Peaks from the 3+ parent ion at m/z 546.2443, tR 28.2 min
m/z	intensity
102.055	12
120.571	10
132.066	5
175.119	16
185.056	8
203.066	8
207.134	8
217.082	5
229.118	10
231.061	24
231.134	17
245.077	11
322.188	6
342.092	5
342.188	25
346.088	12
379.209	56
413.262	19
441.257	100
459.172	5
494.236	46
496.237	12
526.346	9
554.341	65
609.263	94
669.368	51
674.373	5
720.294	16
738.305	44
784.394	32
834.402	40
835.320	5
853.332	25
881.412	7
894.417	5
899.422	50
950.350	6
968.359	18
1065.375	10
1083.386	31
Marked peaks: {"y1": 175.119, "y2": 322.188, "y3": 379.209, "y4": 494.236, "y5": 609.263, "y6": 738.305, "y7": 853.332, "y8": 968.359, "y9": 1083.386, "b2": 342.188, "b3": 441.257, "b4": 554.341, "b5": 669.368, "b6": 784.394, "b7": 899.422, "y6-H2O": 720.294, "y7-H2O": 835.320, "y8-H2O": 950.350, "y9-H2O": 1065.375, "b7-H2O": 881.412, "a3": 413.262, "a4": 526.346, "internal DD-CO": 203.066, "internal DE-CO": 217.082, "internal LD": 229.118, "internal DD": 231.061, "internal DE": 245.077, "internal DDD": 346.088, "internal LDDD": 459.172, "Imm-E": 102.055}
Likeliest peptide: (+57.02)-RQVLDDDEDDGFR
Confidence in the match: favoured
Observed mass: 1635.711 Da

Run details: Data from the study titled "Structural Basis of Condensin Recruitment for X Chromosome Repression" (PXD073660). The sample was obtained from Caenorhabditis elegans. Conditions of this sample: treatment: BS3 cross-linking; dose: 0.5 mM BS3; extract: in-gel trypsin digest of cross-linked bands. The digesting enzyme was trypsin. The spectra were recorded on Orbitrap Ascend.